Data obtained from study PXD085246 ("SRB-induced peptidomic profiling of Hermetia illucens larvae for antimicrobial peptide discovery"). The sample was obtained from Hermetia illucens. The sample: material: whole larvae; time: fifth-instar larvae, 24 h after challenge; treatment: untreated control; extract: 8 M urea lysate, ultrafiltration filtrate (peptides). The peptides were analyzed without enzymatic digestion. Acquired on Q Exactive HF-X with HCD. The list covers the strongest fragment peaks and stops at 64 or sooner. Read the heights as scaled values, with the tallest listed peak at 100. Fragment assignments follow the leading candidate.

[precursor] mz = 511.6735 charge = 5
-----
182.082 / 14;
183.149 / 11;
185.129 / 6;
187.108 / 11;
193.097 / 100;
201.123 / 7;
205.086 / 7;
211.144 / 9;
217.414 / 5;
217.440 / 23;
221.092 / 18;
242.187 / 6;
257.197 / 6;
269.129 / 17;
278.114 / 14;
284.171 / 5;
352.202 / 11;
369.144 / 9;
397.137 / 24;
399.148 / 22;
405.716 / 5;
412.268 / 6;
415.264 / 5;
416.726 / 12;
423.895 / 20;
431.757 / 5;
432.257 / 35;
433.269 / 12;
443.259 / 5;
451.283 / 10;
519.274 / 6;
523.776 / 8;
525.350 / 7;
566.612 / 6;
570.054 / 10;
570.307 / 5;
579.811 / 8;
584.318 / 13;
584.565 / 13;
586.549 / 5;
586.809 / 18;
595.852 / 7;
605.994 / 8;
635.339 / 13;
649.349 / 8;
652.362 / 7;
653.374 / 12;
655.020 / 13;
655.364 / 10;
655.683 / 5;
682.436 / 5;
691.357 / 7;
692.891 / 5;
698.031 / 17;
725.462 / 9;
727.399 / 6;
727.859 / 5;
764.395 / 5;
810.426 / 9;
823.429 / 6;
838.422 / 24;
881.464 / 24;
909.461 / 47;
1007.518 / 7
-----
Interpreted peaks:
284.171: y(2)
412.268: y(3)
525.350: y(4)
725.462: y(6)
595.852: y(11)^2+
443.259: y(12)^3+
692.891: y(13)^2+
605.994: y(17)^3+
221.092: b(2)
278.114: b(3)
193.097: a(2)
Top candidate: GYGYGLKSASWGHGIASHSLIKKH
P(correct): 0.90
PTMs: none; Elemental formula: C117H176N34O31; Monoisotopic mass: 2553.3241 Da; Protein's organism: Hermetia illucens; Precursor neutral mass: 2553.331 Da